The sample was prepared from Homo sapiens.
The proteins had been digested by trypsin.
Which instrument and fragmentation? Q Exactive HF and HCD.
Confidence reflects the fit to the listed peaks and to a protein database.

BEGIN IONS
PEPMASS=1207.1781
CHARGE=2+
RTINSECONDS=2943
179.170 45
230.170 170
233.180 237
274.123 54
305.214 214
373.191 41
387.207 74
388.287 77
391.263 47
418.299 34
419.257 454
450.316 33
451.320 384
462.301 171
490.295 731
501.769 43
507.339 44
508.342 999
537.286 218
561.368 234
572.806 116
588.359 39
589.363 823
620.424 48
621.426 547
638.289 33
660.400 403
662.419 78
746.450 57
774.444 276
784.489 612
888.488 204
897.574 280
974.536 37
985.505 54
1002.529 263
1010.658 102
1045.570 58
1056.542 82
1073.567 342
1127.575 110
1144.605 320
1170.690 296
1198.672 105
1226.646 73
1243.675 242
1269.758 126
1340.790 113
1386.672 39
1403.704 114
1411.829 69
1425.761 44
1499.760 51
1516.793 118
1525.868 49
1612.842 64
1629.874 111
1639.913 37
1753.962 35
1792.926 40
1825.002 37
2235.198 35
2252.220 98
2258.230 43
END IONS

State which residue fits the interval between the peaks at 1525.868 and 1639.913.
The interval measures 114.045 and matches asparagine (N), residue mass 114.043.

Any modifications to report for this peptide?
Yes. What should be reported: a TMTpro tag on the N-terminus, carbamidomethylation on C11 and a TMTpro tag on K17.

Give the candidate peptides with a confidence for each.
(tmtpro)-NAVANNNAAVC(cam)LLYLGK(tmtpro) [confident, 99%]

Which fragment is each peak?
internal C(cam)L 274.123 | tag ion 305.214 | internal VC(cam)L 373.191 | internal C(cam)LL 387.207 | a1 391.263 | b1 419.257 | y1 451.320 | a2 462.301 | b2 490.295 | y2 508.342 | a3 561.368 | b3 589.363 | y3 621.426 | b4 660.400 | a5 746.450 | b5 774.444 | y4 784.489 | b6 888.488 | y5 897.574 | a7 974.536 | b7-NH3 985.505 | b7 1002.529 | y6 1010.658 | a8 1045.570 | b8-NH3 1056.542 | b8 1073.567 | b9-NH3 1127.575 | b9 1144.605 | y7 1170.690 | precursor-NH3^2 1198.672 | b10-NH3 1226.646 | b10 1243.675 | y8 1269.758 | y9 1340.790 | b11-NH3 1386.672 | b11 1403.704 | y10 1411.829 | b12-NH3 1499.760 | b12 1516.793 | y11 1525.868 | b13-NH3 1612.842 | b13 1629.874 | y12 1639.913 | y13 1753.962 | b14 1792.926 | y14 1825.002

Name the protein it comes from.
Trafficking protein particle complex subunit 12 (TRAPPC12, Q8WVT3), residues 653 to 669.